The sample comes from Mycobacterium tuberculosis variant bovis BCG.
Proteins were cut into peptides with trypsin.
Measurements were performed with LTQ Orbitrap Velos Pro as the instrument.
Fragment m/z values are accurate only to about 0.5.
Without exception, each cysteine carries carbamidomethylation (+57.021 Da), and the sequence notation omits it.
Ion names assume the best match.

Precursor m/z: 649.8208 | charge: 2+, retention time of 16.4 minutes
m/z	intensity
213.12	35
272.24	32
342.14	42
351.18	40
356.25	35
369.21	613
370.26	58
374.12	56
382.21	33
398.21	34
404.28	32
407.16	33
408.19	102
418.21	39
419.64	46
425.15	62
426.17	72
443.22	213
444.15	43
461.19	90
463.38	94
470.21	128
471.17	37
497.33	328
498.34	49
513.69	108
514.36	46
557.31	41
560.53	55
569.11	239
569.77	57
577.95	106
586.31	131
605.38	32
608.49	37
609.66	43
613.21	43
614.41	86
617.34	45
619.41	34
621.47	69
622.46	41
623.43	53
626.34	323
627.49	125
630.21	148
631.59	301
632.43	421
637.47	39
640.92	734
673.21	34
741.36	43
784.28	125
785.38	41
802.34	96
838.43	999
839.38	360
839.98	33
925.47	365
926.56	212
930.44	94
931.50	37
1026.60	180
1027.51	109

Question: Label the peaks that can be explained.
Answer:
ion	m/z
y2	272.24
y3	369.21
y4	497.33
y5	626.34
y6	741.36
y7	838.43
y8	925.47
y8^2	463.38
y9	1026.60
y9^2	513.69
y10^2	577.95
y11^2	621.47
b4	374.12
b5	461.19
b7	673.21
b8	802.34
b9	930.44
b10	1027.51
y3-H2O	351.18
b4-H2O	356.25
b5-H2O	443.22
b8-H2O	784.28
prec-H2O^2	640.92
y3+i	370.26
y4+i	498.34
y5+i	627.49
y7+i	839.38
y8+i	926.56
b9+i	931.50

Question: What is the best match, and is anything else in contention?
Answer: GSQTSPDEKPPR (confident)

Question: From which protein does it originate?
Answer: Protease 4 (sppA, A0AA44LKH5), residues 291 to 302; number of other genes with the same peptide: 1.